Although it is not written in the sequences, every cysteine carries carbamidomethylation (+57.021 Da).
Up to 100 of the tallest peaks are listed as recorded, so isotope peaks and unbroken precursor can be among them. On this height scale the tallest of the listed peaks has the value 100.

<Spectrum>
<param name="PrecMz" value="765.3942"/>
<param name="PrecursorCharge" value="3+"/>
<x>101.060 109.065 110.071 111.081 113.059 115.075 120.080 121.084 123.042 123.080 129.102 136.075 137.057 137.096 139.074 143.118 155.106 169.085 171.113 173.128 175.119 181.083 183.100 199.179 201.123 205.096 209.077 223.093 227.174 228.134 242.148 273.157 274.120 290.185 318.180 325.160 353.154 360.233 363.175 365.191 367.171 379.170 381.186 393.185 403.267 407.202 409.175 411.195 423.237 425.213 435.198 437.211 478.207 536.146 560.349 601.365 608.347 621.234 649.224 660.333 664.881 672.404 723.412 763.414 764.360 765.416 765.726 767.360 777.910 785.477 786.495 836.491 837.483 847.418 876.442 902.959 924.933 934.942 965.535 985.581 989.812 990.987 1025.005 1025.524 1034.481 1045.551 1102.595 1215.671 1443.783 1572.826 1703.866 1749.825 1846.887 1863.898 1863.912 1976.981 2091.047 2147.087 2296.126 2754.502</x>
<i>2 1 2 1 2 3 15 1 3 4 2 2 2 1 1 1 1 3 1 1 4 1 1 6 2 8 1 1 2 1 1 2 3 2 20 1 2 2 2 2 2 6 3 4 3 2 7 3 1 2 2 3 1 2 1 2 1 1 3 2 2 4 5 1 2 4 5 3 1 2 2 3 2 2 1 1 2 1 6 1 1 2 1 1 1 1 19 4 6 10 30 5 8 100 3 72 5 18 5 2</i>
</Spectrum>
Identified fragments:
110.07 H immonium
120.08 F immonium
121.08 F immonium 13C
136.08 Y immonium
143.12 internal-GI-CO
171.11 internal-GI
173.13 internal-TV-CO
175.12 y1
199.18 internal-II-CO
201.12 internal-TV
205.10 b2
227.17 internal-II
274.12 internal-IC
290.19 a3
318.18 b3
360.23 y3
536.15 internal-CMED
560.35 y5
608.35 y10(2+)
664.88 y11(2+)
723.41 y6
777.91 y13-H2O(2+)
836.49 y7
965.54 y8
1102.60 y9
1215.67 y10
1443.78 y12
1572.83 y13
1703.87 y14
1846.89 y15-NH3
1863.91 y15
1976.98 y16
2147.09 y18
Peptide candidates: {"FGIICMEDLIHEIYTVGKR": "very strong"}
Modifications: only the fixed ones | Chemical formula: C103H164N26O29S2 | Intensity explained: 52% | Cleavages seen: 16 of 18 | Organism: Mus musculus | Order not fixed by the main ion series: T15-V16, G17-K18

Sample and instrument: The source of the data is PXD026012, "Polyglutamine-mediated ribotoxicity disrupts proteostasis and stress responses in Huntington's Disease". The study's record names Homo sapiens and Mus musculus. Sample conditions: method: HCD, Orbitrap MS/MS peak list (MaxQuant). Enzyme used for proteolysis: trypsin. Fragment peaks have been charge-reduced to 1+ wherever their charge could be determined.